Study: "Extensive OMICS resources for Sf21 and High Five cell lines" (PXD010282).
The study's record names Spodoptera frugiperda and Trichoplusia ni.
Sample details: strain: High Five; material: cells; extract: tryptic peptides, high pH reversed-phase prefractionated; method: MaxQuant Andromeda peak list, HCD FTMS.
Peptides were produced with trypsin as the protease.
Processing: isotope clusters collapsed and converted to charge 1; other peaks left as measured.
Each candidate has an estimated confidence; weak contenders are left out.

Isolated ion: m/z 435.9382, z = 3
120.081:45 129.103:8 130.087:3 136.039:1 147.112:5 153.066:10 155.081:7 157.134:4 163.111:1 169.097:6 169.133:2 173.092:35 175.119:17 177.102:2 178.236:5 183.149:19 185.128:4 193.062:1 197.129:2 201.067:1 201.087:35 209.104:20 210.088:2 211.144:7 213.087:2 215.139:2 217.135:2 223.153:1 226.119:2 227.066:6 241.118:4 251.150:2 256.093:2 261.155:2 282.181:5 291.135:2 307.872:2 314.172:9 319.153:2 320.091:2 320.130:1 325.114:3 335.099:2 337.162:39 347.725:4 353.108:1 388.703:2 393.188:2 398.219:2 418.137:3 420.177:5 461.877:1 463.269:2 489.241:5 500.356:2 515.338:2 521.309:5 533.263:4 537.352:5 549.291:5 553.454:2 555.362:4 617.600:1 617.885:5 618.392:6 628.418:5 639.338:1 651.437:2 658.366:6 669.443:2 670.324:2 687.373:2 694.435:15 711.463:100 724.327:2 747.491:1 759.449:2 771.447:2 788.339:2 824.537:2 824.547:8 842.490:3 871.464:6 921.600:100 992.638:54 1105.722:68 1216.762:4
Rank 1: AELAPLPVALRR
Match probability: 0.99
Mods: none; Chemical formula: C59H104N18O15; Calculated mass: 1304.7929 Da; Error: -0.1 ppm; Share of listed intensity explained: 65%; Backbone bonds with an ion: 8 of 11; Precursor neutral mass: 1304.793 Da
Fragment matches:
y1 +R: 175.119
y4 +ALR: 515.338
y6 +PV: 711.463
y7 +L: 824.547
y8 +P: 921.600
y9 +A: 992.638
y10 +L: 1105.722
y11²⁺ +E: 617.885
b2 +AE: 201.087
b3 +L: 314.172
y6-NH3: 694.435
y6-NH3²⁺: 347.725
y11-H2O: 1216.762
a2: 173.092
internal LA-CO: 157.134
internal AP: 169.097
internal PV-CO: 169.133
internal PL-CO: 183.149
internal LA: 185.128
internal PV: 197.129
internal PL: 211.144
internal LAP: 282.181
internal PVALR: 537.352